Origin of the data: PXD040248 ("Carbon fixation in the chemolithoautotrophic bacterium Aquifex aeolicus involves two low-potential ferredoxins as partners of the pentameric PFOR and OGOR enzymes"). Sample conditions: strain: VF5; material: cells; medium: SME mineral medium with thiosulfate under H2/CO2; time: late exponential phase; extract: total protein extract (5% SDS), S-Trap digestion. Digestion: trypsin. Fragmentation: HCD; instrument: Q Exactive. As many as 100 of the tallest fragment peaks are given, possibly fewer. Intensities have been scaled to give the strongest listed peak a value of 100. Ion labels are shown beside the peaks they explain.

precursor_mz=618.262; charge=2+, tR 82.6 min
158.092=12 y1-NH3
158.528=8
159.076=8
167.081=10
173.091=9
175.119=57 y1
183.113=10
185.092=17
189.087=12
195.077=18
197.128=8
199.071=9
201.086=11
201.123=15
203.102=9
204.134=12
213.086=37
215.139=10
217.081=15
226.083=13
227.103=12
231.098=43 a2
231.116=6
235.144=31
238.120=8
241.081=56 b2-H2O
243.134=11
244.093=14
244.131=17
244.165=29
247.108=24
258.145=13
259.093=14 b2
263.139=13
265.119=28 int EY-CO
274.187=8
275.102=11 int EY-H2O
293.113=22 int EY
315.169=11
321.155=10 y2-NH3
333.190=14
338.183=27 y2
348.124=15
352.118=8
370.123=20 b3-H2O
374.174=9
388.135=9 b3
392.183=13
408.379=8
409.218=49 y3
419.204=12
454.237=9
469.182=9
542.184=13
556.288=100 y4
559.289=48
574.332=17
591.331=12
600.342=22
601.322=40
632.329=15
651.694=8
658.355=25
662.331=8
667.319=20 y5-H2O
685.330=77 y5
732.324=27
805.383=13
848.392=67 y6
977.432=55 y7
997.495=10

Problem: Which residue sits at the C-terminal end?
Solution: Arginine, R.

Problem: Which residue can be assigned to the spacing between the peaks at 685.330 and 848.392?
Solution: Taking the difference yields 163.062, in agreement with tyrosine (Y), residue mass 163.063.

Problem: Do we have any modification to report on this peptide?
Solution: Modifications to report: none.

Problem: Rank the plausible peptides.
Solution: EEEYEFAYR
Confidence: 0.99

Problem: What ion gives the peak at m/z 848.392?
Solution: The peak at m/z 848.392 is assigned to y6, which represents the last 6 residues (YEFAYR), charge 1+.